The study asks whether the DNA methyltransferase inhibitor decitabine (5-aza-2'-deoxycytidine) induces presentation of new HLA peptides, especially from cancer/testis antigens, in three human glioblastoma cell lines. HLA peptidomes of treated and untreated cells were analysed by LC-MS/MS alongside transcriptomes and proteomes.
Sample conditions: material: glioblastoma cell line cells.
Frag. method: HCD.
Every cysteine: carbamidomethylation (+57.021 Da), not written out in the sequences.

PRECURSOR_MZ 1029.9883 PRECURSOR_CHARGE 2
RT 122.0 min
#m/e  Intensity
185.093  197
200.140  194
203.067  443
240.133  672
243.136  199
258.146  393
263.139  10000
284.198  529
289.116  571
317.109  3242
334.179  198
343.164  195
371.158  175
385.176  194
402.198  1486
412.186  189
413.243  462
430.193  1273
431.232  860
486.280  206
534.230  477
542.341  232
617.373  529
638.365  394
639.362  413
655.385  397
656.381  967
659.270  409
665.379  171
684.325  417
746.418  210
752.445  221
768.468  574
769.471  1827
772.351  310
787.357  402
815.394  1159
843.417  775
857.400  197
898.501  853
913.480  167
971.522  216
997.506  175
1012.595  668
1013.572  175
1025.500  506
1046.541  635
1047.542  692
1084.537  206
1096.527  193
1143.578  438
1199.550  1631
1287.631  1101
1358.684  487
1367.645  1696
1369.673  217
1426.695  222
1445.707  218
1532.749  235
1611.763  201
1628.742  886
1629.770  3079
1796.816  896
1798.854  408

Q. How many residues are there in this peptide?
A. Its length is 21 residues.

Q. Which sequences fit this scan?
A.
* SDNLPSSAGSGDKPLSDPAPF (near certain)

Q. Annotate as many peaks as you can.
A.
* 263.14 = y2 +PF
* 334.18 = y3 +A
* 431.23 = y4 +P
* 843.42 = y8
* 971.52 = y9 +K
* 1143.58 = y11 +GD
* 1287.63 = y13 +GS
* 1358.68 = y14 +A
* 1445.71 = y15 +S
* 1532.75 = y16 +S
* 1629.77 = y17 +P
* 815.39 = y17²⁺
* 203.07 = b2 +SD
* 317.11 = b3 +N
* 430.19 = b4 +L
* 772.35 = b8
* 1426.70 = b15
* 1628.74 = b17 +SD
* 1796.82 = b19 +PA
* 1611.76 = y17-H2O
* 412.19 = b4-H2O
* 289.12 = a3
* 402.20 = a4
* 185.09 = internal-PS
* 343.16 = internal-DNL
* 371.16 = internal-SDPA

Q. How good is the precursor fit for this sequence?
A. theoretical_mz=1029.9844; error=+3.8 ppm.

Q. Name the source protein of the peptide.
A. Tumor protein D54 (TPD52L2, O43399), residues 186 to 206.

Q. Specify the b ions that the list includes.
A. b2, b3, b4, b8, b15, b17 and b19.

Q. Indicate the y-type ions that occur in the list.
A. y2, y3, y4, y8, y9, y11, y13, y14, y15, y16 and y17.